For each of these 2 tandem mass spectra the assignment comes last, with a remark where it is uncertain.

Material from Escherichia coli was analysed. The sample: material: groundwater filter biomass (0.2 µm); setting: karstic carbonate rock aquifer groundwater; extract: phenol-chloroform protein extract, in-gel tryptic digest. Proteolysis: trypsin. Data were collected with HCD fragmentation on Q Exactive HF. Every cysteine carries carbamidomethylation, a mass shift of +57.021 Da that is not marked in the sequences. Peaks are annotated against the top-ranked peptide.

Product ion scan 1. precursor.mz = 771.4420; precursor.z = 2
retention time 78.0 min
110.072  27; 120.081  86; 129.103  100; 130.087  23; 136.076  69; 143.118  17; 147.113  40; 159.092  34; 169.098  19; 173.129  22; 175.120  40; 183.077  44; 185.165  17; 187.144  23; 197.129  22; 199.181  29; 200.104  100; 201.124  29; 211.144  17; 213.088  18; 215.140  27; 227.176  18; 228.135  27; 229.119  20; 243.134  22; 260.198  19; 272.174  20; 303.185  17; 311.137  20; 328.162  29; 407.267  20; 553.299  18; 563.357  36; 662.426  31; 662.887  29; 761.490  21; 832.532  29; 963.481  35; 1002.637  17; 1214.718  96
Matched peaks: b2 (200.104), y1-H2O (129.103), y12 (1214.718), immonium F (120.081), b2-NH3 (183.077), y1 (147.113), y5 (563.357), y6 (662.426), y13-H2O++ (662.887), y8 (832.532), b3 (328.162), y1-NH3 (130.087), y7 (761.490), y3 (407.267), b3-NH3 (311.137), y2 (260.198), int. PDGLAV (553.299), int. PD (213.088), y10 (1002.637)
ID: AQQPDGLAVVGVFLK
How sure: confident, 99%
Other possibilities: none found
Modifications: none; Calculated monoisotopic mass: 1540.8613 Da; Observed mass: 1540.869 Da

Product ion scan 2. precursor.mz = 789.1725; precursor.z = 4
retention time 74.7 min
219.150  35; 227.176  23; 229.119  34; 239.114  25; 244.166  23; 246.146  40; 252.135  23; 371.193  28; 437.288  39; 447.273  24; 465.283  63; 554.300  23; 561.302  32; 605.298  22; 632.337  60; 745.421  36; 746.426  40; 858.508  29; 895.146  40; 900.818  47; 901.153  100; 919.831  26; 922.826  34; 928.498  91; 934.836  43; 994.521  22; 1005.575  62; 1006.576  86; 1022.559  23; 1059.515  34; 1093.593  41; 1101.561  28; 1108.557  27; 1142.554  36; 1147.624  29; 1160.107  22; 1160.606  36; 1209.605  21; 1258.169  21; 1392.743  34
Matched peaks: b4 (465.283), a4 (437.288), b10 (1108.557), b4-H2O (447.273), b2 (227.176), b9 (994.521), b11 (1209.605)
ID: IITHPNFNGNTLDNDIMLIKLSSPATLNS
How sure: tentative, 60%
Other possibilities: none found
Observed mass: 3152.661 Da